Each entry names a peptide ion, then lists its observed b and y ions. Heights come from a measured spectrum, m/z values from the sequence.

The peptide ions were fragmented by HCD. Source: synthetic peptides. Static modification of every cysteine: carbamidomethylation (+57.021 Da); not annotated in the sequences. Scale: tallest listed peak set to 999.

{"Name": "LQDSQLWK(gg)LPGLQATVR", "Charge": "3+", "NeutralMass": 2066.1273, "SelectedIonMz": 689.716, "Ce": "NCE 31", "ions": [[841.4890,999,"y8"],[421.2481,340,"y8²⁺"],[954.5731,140,"y9"],[242.1499,110,"b2"],[744.4363,110,"y7"],[574.3307,90,"y5"],[444.2089,70,"b4"],[685.3515,50,"b6"],[357.1768,40,"b3"],[446.2722,40,"y4"],[477.7902,40,"y9²⁺"],[557.2880,40,"b8²⁺"],[572.2675,40,"b5"],[687.4148,40,"y6"],[691.8988,40,"y11²⁺"],[871.4308,40,"b7"],[1196.7109,40,"y10"],[1113.5687,30,"b8"],[175.1190,20,"y1"],[375.2350,20,"y3"],[598.8591,20,"y10²⁺"],[913.4996,20,"y15²⁺"],[1226.6528,20,"b9"],[613.8300,10,"b9²⁺"],[748.4408,10,"y12²⁺"],[1382.7903,10,"y11"]]}

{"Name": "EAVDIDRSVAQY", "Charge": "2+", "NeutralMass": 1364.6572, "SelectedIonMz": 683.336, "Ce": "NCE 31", "ions": [[1066.5164,999,"y9"],[1056.5320,709,"b10"],[201.0870,529,"b2"],[182.0812,500,"y1"],[838.4053,490,"y7"],[951.4894,440,"y8"],[1165.5848,420,"y10"],[985.4949,400,"b9"],[886.4265,260,"b8"],[592.7990,220,"b11²⁺"],[1184.5906,220,"b11"],[723.3784,170,"y6"],[310.1397,100,"y2"],[799.3945,100,"b7"],[300.1554,50,"b3"],[415.1823,50,"b4"],[533.7618,50,"y9²⁺"]]}

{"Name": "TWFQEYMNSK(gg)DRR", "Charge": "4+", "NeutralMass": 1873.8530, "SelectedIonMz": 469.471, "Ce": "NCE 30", "ions": [[510.7538,999,"y7²⁺"],[445.2336,689,"y6²⁺"],[592.2855,440,"y8²⁺"],[288.1343,330,"b2"],[656.8068,280,"y9²⁺"],[331.2201,140,"y2"],[388.2121,110,"y5²⁺"],[692.3038,90,"b5"],[720.8361,90,"y10²⁺"],[175.1190,70,"y1"],[435.2027,70,"b3"],[563.2612,50,"b4"],[166.1137,30,"y2²⁺"],[794.3702,20,"y11²⁺"],[340.8383,10,"y7³⁺"],[344.6961,10,"y4²⁺"],[395.1927,10,"y8³⁺"]]}

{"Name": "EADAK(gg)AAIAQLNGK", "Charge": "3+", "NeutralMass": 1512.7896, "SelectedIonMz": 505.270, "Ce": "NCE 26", "ions": [[630.3569,999,"y6"],[743.4410,380,"y7"],[559.3198,360,"y5"],[431.2613,240,"y4"],[318.1772,130,"y3"],[771.3632,130,"b7"],[814.4781,120,"y8"],[315.6821,80,"y6²⁺"],[885.5153,80,"y9"],[657.3622,70,"y12²⁺"],[372.2242,60,"y7²⁺"],[564.3302,60,"y10²⁺"],[147.1128,40,"y1"],[201.0870,40,"b2"],[204.1343,40,"y2"],[599.8488,30,"y11²⁺"],[700.3260,30,"b6"],[280.1635,20,"y5²⁺"],[316.1139,20,"b3"],[442.7272,20,"b8²⁺"],[629.2889,20,"b5"]]}

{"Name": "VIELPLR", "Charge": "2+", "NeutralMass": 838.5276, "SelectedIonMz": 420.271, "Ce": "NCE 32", "ions": [[627.3824,999,"y5"],[498.3398,340,"y4"],[385.2558,230,"y3"],[213.1598,180,"b2"],[175.1190,170,"y1"],[740.4665,160,"y6"],[342.2024,40,"b3"],[288.2030,10,"y2"]]}

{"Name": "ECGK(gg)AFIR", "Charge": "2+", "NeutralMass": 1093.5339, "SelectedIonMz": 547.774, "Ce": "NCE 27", "ions": [[805.4679,999,"y6"],[506.3085,989,"y4"],[435.2714,549,"y3"],[175.1190,390,"y1"],[483.2529,300,"y7²⁺"],[288.2030,270,"y2"],[290.0805,190,"b2"],[403.2376,180,"y6²⁺"],[748.4464,160,"y5"],[374.7269,80,"y5²⁺"],[920.4294,50,"b7"],[589.2399,30,"b4"],[660.2770,20,"b5"],[807.3454,20,"b6"],[965.4985,20,"y7"]]}

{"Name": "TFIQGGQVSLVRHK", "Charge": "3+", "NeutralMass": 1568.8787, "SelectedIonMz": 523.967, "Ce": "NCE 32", "ions": [[661.3886,999,"y12²⁺"],[249.1234,889,"b2"],[604.8466,739,"y11²⁺"],[540.8173,669,"y10²⁺"],[739.4573,559,"y6"],[1080.6272,370,"y10"],[838.5258,220,"y7"],[440.2728,190,"y3"],[652.4253,180,"y5"],[539.3412,170,"y4"],[643.8644,130,"b12²⁺"],[147.1128,110,"y1"],[512.3065,80,"y9²⁺"],[284.1717,70,"y2"],[362.2074,70,"b3"],[734.9228,60,"y13²⁺"],[1023.6058,60,"y9"],[966.5844,50,"y8"],[419.7665,40,"y7²⁺"],[370.2323,30,"y6²⁺"],[483.7958,20,"y8²⁺"],[1208.6858,20,"y11"]]}

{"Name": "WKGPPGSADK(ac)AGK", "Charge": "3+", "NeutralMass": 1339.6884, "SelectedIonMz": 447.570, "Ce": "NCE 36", "ions": [[560.3038,999,"y5"],[275.1714,879,"y3"],[445.2769,819,"y4"],[204.1343,599,"y2"],[631.3409,579,"y6"],[775.3945,509,"y8"],[872.4472,480,"y9"],[718.3730,300,"y7"],[147.1128,230,"y1"],[485.2536,190,"y10²⁺"],[372.2030,150,"b3"],[436.7273,150,"y9²⁺"],[623.3300,140,"b6"],[469.2558,130,"b4"],[315.1815,100,"b2"],[710.3621,90,"b7"],[312.1686,80,"b6²⁺"],[235.1315,70,"b4²⁺"],[577.8118,60,"y12²⁺"],[1026.5215,60,"y11"],[969.5000,50,"y10"],[223.1421,20,"y4²⁺"],[283.6579,20,"b5²⁺"],[316.1741,20,"y6²⁺"],[359.6901,20,"y7²⁺"],[280.6556,10,"y5²⁺"]]}

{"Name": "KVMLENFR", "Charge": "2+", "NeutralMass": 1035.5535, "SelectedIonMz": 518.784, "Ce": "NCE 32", "ions": [[809.3975,999,"y6"],[908.4658,460,"y7"],[678.3569,250,"y5"],[565.2729,150,"y4"],[436.2303,90,"y3"],[228.1707,80,"b2"],[175.1190,70,"y1"],[359.2112,30,"b3"],[322.1874,20,"y2"]]}

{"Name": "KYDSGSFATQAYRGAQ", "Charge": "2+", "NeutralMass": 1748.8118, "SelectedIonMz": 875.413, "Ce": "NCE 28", "ions": [[802.3786,999,"b15²⁺"],[407.1925,666,"b3"],[894.4428,666,"y8"],[965.4799,666,"y9"],[1112.5483,666,"y10"],[1343.6339,666,"y13"],[147.0764,333,"y1"],[665.3365,333,"y6"],[793.3951,333,"y7"],[1458.6608,333,"y14"]]}

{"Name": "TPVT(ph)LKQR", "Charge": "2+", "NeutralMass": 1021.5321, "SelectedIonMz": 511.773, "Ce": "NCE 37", "ions": [[544.3566,999,"y4"],[431.2725,889,"y3"],[199.1077,719,"b2"],[461.2495,649,"y7²⁺"],[175.1190,470,"y1"],[303.1775,370,"y2"],[298.1761,300,"b3"],[725.3705,100,"y5"],[479.1902,30,"b4"],[921.4918,30,"y7"],[272.6819,10,"y4²⁺"]]}

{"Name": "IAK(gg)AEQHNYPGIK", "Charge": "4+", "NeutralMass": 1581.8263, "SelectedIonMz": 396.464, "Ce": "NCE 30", "ions": [[578.7909,999,"y10²⁺"],[414.2711,809,"y4"],[147.1128,539,"y1"],[691.3774,320,"y6"],[828.4363,230,"y7"],[185.1284,210,"b2"],[317.2183,200,"y3"],[577.3344,190,"y5"],[414.7218,160,"y7²⁺"],[543.2723,160,"y9²⁺"],[490.5880,140,"y12³⁺"],[207.6392,120,"y4²⁺"],[260.1969,110,"y2"],[478.7511,80,"y8²⁺"],[503.7569,80,"b8²⁺"],[314.1767,70,"b5²⁺"],[466.9090,60,"y11³⁺"]]}